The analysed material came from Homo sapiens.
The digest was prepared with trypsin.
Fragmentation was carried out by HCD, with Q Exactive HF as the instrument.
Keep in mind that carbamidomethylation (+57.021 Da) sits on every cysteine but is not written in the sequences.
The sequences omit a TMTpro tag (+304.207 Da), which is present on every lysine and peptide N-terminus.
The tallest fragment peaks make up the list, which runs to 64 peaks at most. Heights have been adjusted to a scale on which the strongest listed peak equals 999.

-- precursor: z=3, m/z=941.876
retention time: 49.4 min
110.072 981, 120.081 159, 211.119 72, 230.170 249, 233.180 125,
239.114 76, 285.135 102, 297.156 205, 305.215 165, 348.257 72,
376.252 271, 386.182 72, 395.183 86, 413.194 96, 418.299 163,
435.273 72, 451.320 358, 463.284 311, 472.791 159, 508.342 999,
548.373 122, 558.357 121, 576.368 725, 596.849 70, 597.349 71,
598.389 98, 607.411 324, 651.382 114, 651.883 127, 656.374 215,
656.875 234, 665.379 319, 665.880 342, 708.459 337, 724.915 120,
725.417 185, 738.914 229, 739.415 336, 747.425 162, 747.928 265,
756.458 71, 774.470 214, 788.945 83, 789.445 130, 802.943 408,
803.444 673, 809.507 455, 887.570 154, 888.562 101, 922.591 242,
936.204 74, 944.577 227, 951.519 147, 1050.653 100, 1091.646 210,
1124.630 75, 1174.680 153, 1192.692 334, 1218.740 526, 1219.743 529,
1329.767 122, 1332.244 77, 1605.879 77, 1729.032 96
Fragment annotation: 110.072 immonium H, 120.081 immonium F, 211.119 TH-CO internal, 239.114 TH internal, 285.135 HF internal, 297.156 QPA internal, 305.215 tag ion, 348.257 a1, 376.252 b1, 386.182 FTH internal, 413.194 HFQ internal, 451.320 y1, 463.284 b2, 508.342 y2, 548.373 a3, 558.357 b3-H2O, 576.368 b3, 607.411 y3, 656.374 b10-H2O^2, 656.875 b10-H2O^2 isotope, 665.379 b10^2, 665.880 b10^2 isotope, 708.459 y4, 738.914 b11^2, 739.415 b11^2 isotope, 756.458 b5-H2O, 774.470 b5, 802.943 b12^2, 803.444 b12^2 isotope, 809.507 y5, 922.591 y6, 944.577 b7, 1050.653 y7, 1091.646 b8, 1174.680 b9-H2O, 1192.692 b9, 1218.740 y9, 1219.743 y9 isotope
ID: ASLPTLGFTHFQPAQLTTVGK selected as M+1 (confidence 85%)
Mods: only the fixed ones
Elemental formula: C118[13C]14H210N28[15N]4O35
Calculated monoisotopic mass: 2821.5987 Da
Intensity explained: 78%
Bond coverage: 17 of 20
Species: Homo sapiens
Neutral mass: 2822.606 Da (M+1 peak)
Order not shown by the fragments: P4-T5, L6-G7, P13-A14